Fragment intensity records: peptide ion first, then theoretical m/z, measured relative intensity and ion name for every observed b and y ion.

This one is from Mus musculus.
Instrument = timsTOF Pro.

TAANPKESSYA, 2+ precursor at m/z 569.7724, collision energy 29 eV
358.172,26 = b(4)
556.225,50 = y(5)
583.320,23 = b(6)
684.320,53 = y(6)
712.362,53 = b(7)
781.373,100 = y(7)
799.394,43 = b(8)
886.427,60 = b(9)
895.416,45 = y(8)
966.453,45 = y(9)
1037.490,21 = y(10)
1049.490,25 = b(10)

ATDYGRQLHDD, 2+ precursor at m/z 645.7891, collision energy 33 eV
386.131,100 = y(3)
451.182,24 = b(4)
664.305,38 = b(6)
783.374,25 = y(6)
792.363,73 = b(7)
840.396,24 = y(7)
905.448,80 = b(8)
1003.459,28 = y(8)
1042.506,50 = b(9)

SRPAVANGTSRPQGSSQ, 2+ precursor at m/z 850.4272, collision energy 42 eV
506.221,84 = y(5)
511.299,100 = b(5)
582.336,42 = b(6)
603.273,35 = y(6)
696.379,29 = b(7)
1004.476,15 = y(10)
1097.581,65 = b(11)

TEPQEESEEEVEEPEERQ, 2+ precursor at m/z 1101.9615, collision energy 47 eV
432.220,100 = y(3)
561.263,43 = y(4)
658.315,48 = y(5)
714.294,44 = b(6)
916.401,52 = y(7)
1015.469,22 = y(8)
1059.411,37 = b(9)

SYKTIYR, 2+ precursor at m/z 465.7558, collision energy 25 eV
338.182,10 = y(2)
379.198,21 = b(3)
451.266,29 = y(3)
480.245,13 = b(4)
552.314,100 = y(4)
680.409,86 = y(5)
756.393,13 = b(6)
843.472,20 = y(6)

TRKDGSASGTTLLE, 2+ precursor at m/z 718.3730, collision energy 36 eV
374.229,75 = y(3)
386.251,67 = b(3)
501.278,96 = b(4)
558.299,83 = b(5)
576.324,54 = y(5)
633.345,87 = y(6)
645.331,55 = b(6)
716.369,100 = b(7)
720.377,68 = y(7)
803.401,86 = b(8)
860.422,61 = b(9)
935.468,40 = y(10)
961.470,25 = b(10)
1062.517,73 = b(11)

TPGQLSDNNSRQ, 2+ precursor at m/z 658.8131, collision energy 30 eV
303.178,64 = y(2)
384.188,43 = b(4)
497.272,36 = b(5)
618.295,69 = y(5)
733.322,30 = y(6)
820.354,100 = y(7)
933.438,39 = y(8)
1014.449,69 = b(10)
1061.497,80 = y(9)